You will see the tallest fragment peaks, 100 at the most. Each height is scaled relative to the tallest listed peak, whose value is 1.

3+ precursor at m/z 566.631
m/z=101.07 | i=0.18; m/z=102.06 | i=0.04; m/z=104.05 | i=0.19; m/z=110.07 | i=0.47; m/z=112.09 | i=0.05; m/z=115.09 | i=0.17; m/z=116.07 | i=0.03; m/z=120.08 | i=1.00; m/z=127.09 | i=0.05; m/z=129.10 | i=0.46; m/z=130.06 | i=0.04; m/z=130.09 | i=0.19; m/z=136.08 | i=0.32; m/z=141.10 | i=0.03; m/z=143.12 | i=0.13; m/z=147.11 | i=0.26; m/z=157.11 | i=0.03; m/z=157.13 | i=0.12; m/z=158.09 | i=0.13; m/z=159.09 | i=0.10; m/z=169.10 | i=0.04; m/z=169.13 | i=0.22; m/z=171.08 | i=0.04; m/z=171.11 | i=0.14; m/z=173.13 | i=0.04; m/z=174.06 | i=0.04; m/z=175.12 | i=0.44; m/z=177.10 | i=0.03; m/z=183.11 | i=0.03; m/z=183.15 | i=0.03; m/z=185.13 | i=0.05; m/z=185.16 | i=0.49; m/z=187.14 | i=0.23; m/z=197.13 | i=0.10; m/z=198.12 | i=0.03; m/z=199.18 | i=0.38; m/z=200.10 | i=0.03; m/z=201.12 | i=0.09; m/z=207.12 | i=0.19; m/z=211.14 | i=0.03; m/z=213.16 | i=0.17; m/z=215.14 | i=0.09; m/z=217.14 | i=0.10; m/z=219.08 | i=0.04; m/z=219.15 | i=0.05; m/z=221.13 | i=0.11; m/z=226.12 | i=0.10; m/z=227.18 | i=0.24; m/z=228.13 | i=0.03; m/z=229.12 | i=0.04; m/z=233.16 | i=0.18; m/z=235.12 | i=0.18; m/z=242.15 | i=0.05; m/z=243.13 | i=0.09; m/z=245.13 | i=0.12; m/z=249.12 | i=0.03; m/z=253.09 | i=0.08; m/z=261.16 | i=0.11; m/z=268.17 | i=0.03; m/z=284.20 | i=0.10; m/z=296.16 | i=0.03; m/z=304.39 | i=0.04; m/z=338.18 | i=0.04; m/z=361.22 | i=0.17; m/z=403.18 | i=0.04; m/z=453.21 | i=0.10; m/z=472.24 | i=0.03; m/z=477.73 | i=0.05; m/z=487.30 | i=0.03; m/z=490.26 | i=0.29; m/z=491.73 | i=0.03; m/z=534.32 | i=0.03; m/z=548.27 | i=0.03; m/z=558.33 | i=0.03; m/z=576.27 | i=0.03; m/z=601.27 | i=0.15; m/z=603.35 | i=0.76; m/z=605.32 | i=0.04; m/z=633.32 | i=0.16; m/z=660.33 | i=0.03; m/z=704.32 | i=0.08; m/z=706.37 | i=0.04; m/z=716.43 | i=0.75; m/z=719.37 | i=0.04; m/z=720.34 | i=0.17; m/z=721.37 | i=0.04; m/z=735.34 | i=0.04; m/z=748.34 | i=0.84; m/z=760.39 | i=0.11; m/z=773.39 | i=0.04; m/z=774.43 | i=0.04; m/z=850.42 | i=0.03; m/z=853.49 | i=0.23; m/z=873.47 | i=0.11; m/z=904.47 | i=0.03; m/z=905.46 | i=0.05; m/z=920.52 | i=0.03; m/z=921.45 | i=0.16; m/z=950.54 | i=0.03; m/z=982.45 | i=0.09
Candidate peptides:
1. DMRPTFPHLLEVSR	0.99
Mods: none
Theoretical neutral mass: 1696.8719 Da
Explained intensity: 54%
Bond coverage: 9 of 13
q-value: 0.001
Peak assignments:
- y1, 175.12
- y3, 361.22
- y4, 490.26
- y5, 603.35
- y6, 716.43
- y7, 853.49
- y8, 950.54
- b3, 403.18
- b5, 601.27
- b6, 748.34
- b8, 982.45
- b8++, 491.73
- b9++, 548.27
- y1-H2O, 157.11
- y1-NH3, 158.09
- y2-NH3, 245.13
- y4-H2O, 472.24
- b11-H2O++, 660.33
- a2, 219.08
- LL-CO internal, 199.18
- EV-CO internal, 201.12
- PH-CO internal, 207.12
- LE-CO internal, 215.14
- TF-CO internal, 221.13
- LL internal, 227.18
- EV internal, 229.12
- PH internal, 235.12
- LE internal, 243.13
- TF internal, 249.12
- imm(E), 102.06
- imm(M), 104.05
- imm(H), 110.07
- imm(R-NH3), 112.09
- imm(F), 120.08

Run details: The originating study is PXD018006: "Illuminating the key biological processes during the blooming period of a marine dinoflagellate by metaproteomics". Sample from Prorocentrum donghaiense. The sample: material: cells (field phytoplankton); setting: coastal sea, dinoflagellate bloom area; extract: tryptic peptides, high-pH reversed-phase fraction. The peptides come from proteins digested with trypsin. MS instrument: Q Exactive HF | fragmentation: HCD.